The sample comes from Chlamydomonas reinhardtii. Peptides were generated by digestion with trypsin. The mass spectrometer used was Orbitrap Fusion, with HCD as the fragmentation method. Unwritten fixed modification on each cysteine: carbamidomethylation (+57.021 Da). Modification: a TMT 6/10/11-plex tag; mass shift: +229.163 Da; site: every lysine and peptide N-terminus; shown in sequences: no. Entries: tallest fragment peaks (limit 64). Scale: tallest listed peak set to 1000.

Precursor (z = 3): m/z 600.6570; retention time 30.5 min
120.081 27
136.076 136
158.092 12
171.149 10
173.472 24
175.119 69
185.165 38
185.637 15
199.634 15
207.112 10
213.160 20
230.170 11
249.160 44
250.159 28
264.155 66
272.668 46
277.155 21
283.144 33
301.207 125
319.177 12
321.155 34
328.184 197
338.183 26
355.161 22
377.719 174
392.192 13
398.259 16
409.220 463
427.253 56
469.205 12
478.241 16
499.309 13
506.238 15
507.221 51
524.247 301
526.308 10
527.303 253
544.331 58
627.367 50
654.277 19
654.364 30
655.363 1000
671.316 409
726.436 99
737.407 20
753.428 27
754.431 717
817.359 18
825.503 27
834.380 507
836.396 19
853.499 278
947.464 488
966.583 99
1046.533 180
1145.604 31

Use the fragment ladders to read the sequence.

For the precursor at m/z 600.6570 in charge state 3+, the neutral mass is 1798.949 Da.

y ions: C-terminus first, starting mass water plus a proton (19.018):
y1 175.119: +156.101 = R
y2 338.183: +163.064 = Y
y3 409.220: +71.037 = A
y4 524.247: +115.027 = possibly D
y5 671.316: +147.069 = F
y6 834.380: +163.064 = Y
y7 947.464: +113.084 = L/I
y8 1046.533: +99.069 = V
y9 1145.604: +99.071 = V
Mass difference, last y ion to MH+: 654.35 = a gap of unknown composition

We read the b series from the N-terminus, starting from a proton (1.007):
b1 301.207: +300.200 = A with the terminal +229.16
b2 398.259: +97.052 = P
b3 527.303: +129.044 = E
b4 655.363: +128.060 = Q
b5 754.431: +99.068 = V
b6 853.499: +99.068 = V
b7 966.583: +113.084 = L/I

That gives APEQVVLYF[115.027 Da]AYR; these steps do not settle the rest. Read L as L or I.

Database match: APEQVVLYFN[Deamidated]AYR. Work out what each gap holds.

115.027 Da is N[Deamidated], whose residues add up to 115.027.
Calculated mass 1798.946 Da; observed 1798.949 Da.

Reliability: 0.99
Ion assignments: 120.081 (immonium F), 136.076 (immonium Y), 158.092 (y1-NH3), 175.119 (y1), 185.165 (internal-VL-CO), 213.160 (internal-VL), 230.170 (whole tag), 249.160 (internal-LY-CO), 277.155 (internal-LY), 301.207 (b1), 321.155 (y2-NH3), 338.183 (y2), 355.161 (internal-PEQ), 392.192 (y3-NH3), 398.259 (b2), 409.220 (y3), 499.309 (a3), 506.238 (y4-H2O), 507.221 (y4-NH3), 524.247 (y4), 527.303 (b3), 627.367 (a4), 655.363 (b4), 671.316 (y5), 726.436 (a5), 737.407 (b5-NH3), 754.431 (b5), 817.359 (y6-NH3), 825.503 (a6), 834.380 (y6), 853.499 (b6), 947.464 (y7), 966.583 (b7), 1046.533 (y8), 1145.604 (y9)